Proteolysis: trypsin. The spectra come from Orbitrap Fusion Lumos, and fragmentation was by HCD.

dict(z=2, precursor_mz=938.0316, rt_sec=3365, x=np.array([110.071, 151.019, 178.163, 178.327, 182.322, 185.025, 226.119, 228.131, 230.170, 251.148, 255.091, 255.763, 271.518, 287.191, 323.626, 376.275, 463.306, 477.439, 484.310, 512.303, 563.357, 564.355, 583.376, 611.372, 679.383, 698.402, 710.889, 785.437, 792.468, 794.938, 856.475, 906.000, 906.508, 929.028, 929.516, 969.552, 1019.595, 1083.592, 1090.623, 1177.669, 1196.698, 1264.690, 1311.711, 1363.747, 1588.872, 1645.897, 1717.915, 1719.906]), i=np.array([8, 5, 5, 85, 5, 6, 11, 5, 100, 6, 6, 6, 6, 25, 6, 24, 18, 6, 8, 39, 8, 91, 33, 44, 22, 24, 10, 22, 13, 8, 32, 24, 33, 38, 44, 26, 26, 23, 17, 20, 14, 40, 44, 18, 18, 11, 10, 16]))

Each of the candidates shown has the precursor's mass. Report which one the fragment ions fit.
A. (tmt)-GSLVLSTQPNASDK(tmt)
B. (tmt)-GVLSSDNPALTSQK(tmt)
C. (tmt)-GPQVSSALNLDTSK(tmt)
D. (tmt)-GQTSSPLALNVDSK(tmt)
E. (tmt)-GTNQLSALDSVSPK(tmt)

(tmt)-GPQVSSALNLDTSK(tmt), candidate C. Ion matches (b and y): 4 for A, 4 for B, 23 for C, 5 for D and 4 for E.

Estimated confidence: 0.99
Annotation: internal-PQ 226.119; whole tag 230.170; b1+ 287.191; y1+ 376.275; y2+ 463.306; a3+ 484.310; b3+ 512.303; y3+ 564.355; a4+ 583.376; b4+ 611.372; y4+ 679.383; b5+ 698.402; b6+ 785.437; y5+ 792.468; y13++ 794.938; b7+ 856.475; y6+ 906.508; precursor-H2O++ 929.028; precursor-NH3++ 929.516; b8+ 969.552; y7+ 1019.595; b9+ 1083.592; y8+ 1090.623; y9+ 1177.669; b10+ 1196.698; y10+ 1264.690; b11+ 1311.711; y11+ 1363.747; y13+ 1588.872